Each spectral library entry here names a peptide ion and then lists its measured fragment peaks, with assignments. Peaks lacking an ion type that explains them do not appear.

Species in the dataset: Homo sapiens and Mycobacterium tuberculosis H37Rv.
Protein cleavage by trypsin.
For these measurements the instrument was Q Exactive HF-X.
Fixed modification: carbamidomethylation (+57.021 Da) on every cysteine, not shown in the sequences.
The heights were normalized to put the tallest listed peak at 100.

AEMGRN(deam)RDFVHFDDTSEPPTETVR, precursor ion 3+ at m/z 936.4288
110.0710 [5] immonium H, 175.1190 [14] y1+, 375.2360 [7] y3+, 400.2180 [5] y7++, 466.2060 [30] b8++, 545.2500 [14] b5+,
589.2730 [4] b10++, 657.8050 [11] b11++, 660.2760 [34] b6+, 731.3370 [10] b12++, 780.3410 [8] b13-NH3++, 782.4090 [3] y7-NH3+,
788.8510 [52] b13++, 799.4300 [61] y7+, 815.8690 [8] y14++, 837.3590 [4] b14-H2O++, 837.8550 [7] b14-NH3++, 846.3650 [62] b14++,
869.7330 [22] y22+++, 914.3760 [3] b8-NH3+, 930.4220 [37] precursor-H2O+++, 930.7570 [100] precursor-NH3+++, 931.8990 [4] b16-NH3++, 938.9400 [6] y16++,
995.9180 [7] b17-H2O++, 996.4210 [10] b17-NH3++, 1004.9260 [33] b17++, 1015.5030 [7] y9+, 1074.5020 [32] y18++, 1116.5520 [43] y10+,
1123.5090 [9] y19-NH3++, 1132.0150 [18] y19++, 1217.0240 [7] b21++, 1231.5780 [28] y11+, 1317.0811 [3] b23++, 1346.5980 [8] y12+,
1493.6750 [8] y13+, 1876.8540 [6] y16+
Match probability: 0.99